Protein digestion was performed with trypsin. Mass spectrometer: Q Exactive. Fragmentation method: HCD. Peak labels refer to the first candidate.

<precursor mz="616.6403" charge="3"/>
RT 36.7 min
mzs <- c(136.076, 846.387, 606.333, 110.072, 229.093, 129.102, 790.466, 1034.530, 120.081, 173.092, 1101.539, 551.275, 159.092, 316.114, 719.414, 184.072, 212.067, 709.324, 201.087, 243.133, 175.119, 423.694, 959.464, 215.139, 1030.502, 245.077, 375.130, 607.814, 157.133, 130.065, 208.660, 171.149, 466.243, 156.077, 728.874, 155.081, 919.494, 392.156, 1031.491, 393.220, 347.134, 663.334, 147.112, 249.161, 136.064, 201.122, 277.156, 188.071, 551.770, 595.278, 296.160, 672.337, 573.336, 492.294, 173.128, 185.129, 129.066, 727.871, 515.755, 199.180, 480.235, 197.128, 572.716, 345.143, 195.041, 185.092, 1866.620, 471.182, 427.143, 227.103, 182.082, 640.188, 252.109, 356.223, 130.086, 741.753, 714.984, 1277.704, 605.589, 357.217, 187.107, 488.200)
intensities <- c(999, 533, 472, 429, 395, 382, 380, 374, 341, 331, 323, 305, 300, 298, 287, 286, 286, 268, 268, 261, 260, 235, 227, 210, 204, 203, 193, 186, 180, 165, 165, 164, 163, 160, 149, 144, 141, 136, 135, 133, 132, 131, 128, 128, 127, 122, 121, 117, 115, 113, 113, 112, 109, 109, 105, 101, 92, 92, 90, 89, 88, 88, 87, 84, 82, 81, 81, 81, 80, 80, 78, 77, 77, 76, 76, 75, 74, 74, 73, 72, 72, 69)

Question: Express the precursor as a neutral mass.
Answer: M = (m/z − 1.00728) × 3 = 1846.899 Da.

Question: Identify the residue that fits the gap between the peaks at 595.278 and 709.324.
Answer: Difference 114.046, in line with asparagine (N) (residue mass 114.043).

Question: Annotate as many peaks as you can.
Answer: 175.12 -> y1+, 466.24 -> y4+, 595.28 -> y5+, 709.32 -> y6+, 846.39 -> y7+, 423.69 -> y7++, 959.46 -> y8+, 480.24 -> y8++, 1030.50 -> y9+, 515.76 -> y9++, 1101.54 -> y10+, 551.28 -> y10++, 607.81 -> y11++, 672.34 -> y12++, 728.87 -> y13++, 229.09 -> b2+, 392.16 -> b3+, 663.33 -> y12-H2O++, 212.07 -> b2-NH3+, 375.13 -> b3-NH3+, 393.22 -> int. AAIH, 110.07 -> H immonium, 136.08 -> Y immonium

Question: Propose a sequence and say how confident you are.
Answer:
* NNYLEIAAIHNEAGYR (0.99)

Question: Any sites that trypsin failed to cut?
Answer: No, none.